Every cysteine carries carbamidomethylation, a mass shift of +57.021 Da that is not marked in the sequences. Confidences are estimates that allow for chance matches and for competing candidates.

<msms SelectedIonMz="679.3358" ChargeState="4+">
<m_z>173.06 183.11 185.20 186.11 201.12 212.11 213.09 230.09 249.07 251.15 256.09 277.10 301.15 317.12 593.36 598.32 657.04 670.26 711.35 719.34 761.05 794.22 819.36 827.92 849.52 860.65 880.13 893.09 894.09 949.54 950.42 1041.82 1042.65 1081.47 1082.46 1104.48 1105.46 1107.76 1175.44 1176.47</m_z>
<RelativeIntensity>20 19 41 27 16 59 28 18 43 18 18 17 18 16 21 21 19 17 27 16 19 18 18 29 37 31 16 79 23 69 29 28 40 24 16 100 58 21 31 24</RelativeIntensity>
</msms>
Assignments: 185.20 is y1 +R(+10) | 256.09 is y2 +A | 593.36 is y5 +HAE | 819.36 is y7 +PE | 1175.44 is y11 | 657.04 is y12++ +H | 849.52 is y16++ | 893.09 is y17++ +S | 949.54 is y18++ +L | 1041.82 is y20++ +GQ | 1107.76 is y21++ +M | 230.09 is b3 +ASA | 251.15 is b6++ +VTA | 212.11 is b3-H2O | 301.15 is a4 | 1104.48 is y10 or b12 | 1176.47 is y11 isotope
ID: ASAVTAMGQLSSQGLHAPTSPEHAEAR(+10)
How sure: 99%
Formula: C106[13C]6H182N32[15N]4O40S
Theoretical neutral mass: 2713.3117 Da
Error: +0.9 ppm
Species: Homo sapiens

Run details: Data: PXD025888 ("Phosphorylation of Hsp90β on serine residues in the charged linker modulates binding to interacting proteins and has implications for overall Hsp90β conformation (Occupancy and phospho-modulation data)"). Sample organism: Homo sapiens. Data acquired on Orbitrap Fusion. Fragment tolerance: 0.5 m/z.